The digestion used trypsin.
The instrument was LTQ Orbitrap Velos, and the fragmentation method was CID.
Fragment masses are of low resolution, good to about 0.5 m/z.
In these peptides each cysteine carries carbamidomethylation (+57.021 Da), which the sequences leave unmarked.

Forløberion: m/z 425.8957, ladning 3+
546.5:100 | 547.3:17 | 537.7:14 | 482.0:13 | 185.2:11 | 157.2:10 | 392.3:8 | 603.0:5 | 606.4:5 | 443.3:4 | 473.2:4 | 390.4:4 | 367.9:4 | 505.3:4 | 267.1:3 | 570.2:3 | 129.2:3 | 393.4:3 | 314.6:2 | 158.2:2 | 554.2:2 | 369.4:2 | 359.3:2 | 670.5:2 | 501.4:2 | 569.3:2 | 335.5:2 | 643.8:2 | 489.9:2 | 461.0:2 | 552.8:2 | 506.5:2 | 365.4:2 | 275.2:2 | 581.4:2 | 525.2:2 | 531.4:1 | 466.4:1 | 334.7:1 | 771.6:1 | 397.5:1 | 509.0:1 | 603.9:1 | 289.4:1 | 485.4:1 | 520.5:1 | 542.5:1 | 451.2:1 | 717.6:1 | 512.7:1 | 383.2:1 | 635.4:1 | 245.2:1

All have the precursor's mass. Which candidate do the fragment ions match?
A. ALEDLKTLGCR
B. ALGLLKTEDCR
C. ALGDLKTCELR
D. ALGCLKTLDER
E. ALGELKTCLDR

Option A, ALEDLKTLGCR. Matched b and y ions stand at 13 for A, 5 for B, 4 for C, 5 for D and 3 for E.

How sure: very high, 99%
Assigned peaks:
* 392.3 = y3
* 505.3 = y4
* 606.4 = y5
* 367.9 = y6++
* 482.0 = y8++
* 546.5 = y9++
* 603.0 = y10++
* 185.2 = b2
* 157.2 = a2
* 537.7 = y9-H2O++ or y9-NH3++
* 393.4 = y3 M+1